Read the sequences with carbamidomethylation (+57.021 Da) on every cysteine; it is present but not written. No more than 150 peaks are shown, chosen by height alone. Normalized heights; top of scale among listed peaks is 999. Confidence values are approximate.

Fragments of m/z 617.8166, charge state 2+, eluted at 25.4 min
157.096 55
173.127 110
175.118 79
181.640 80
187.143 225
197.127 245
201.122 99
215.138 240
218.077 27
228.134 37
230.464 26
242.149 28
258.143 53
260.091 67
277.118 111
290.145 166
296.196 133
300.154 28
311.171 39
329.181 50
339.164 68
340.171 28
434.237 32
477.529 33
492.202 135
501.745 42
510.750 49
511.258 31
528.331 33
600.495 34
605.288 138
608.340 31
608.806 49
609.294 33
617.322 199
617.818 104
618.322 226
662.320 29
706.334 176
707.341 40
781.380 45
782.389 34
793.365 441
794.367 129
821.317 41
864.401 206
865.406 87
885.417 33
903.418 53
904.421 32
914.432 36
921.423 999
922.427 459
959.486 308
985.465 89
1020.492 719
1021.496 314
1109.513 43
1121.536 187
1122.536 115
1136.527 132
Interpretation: ITVGASTLSDDR
Estimated confidence: 99%
PTMs: none | Elemental formula: C50H87N15O21 | Monoisotopic mass: 1233.6201 Da | Intensity explained: 75% | Cleavages seen: 10 of 11 | Organism: Saccharomyces cerevisiae | Precursor neutral mass: 1233.619 Da | Termini: one end was not made by the enzyme | Residues the ladder does not order: S9-D10
Fragment assignments: 157.096: int. VG; 173.127: int. TV-28; 175.118: y1; 187.143: a2; 197.127: b2-18; 201.122: int. TV; 215.138: b2; 228.134: int. VGA; 258.143: int. TVG; 290.145: y2; 296.196: b3-18; 329.181: int. TVGA; 492.202: y4; 501.745: y10-18^2+; 510.750: y10^2+; 605.288: y5; 608.806: parent-18^2+; 617.818: parent^2+; 706.334: y6; 707.341: y6 isotope; 793.365: y7; 794.367: y7 isotope; 864.401: y8; 865.406: y8 isotope; 903.418: y9-18; 904.421: y9-18 isotope; 921.423: y9; 922.427: y9 isotope; 1020.492: y10; 1021.496: y10 isotope; 1121.536: y11; 1122.536: y11 isotope

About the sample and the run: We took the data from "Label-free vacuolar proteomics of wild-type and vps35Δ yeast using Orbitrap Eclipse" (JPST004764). The analysed material came from Saccharomyces cerevisiae. Sample conditions: strain: BY4741; material: isolated vacuoles; genotype: wild type; time: stationary phase. For digestion, trypsin was used. Acquisition: HCD on Orbitrap Eclipse.